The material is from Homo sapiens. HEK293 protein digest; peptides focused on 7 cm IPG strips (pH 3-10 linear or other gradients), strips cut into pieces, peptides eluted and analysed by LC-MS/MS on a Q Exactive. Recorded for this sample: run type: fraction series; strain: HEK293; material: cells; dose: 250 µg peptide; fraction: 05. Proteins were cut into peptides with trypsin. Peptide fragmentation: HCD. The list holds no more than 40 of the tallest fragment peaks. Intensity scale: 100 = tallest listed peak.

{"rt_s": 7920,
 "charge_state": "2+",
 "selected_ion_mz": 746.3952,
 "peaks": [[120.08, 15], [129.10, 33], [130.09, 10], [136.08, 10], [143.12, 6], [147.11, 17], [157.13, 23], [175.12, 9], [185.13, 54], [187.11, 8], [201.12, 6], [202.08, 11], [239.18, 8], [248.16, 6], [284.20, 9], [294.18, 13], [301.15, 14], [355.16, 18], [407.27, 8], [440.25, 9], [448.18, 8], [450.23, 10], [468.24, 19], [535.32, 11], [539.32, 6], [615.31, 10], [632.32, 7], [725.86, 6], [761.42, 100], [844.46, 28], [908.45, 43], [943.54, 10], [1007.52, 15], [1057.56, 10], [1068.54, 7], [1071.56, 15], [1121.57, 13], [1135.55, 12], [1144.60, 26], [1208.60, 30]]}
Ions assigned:
- 147.11: y1+ +K
- 294.18: y2+ +F
- 407.27: y3+ +L
- 535.32: y4+ +Q
- 761.42: y6+ +PE
- 908.45: y7+ +M[+15.9949]
- 1007.52: y8+ +V
- 1121.57: y9+ +N
- 1208.60: y10+ +S
- 185.13: b2+ +LA
- 284.20: b3+ +V
- 129.10: y1-H2O+
- 130.09: y1-NH3+
- 844.46: y7-CH4SO+
- 1057.56: y9-CH4SO+
- 1144.60: y10-CH4SO+
- 468.24: b5-NH3+
- 157.13: a2+
- 187.11: int. VS
- 202.08: int. SN
- 301.15: int. VSN
- 355.16: int. PEQ
- 448.18: int. SNVM[+15.9949]
- 615.31: int. PEQLF
- 120.08: imm F
Putative peptide: LAVSNVM[+15.9949]PEQLFK [99%]
Explained intensity: 81%; Organism: Homo sapiens; Order not shown by the fragments: L1-A2, P8-E9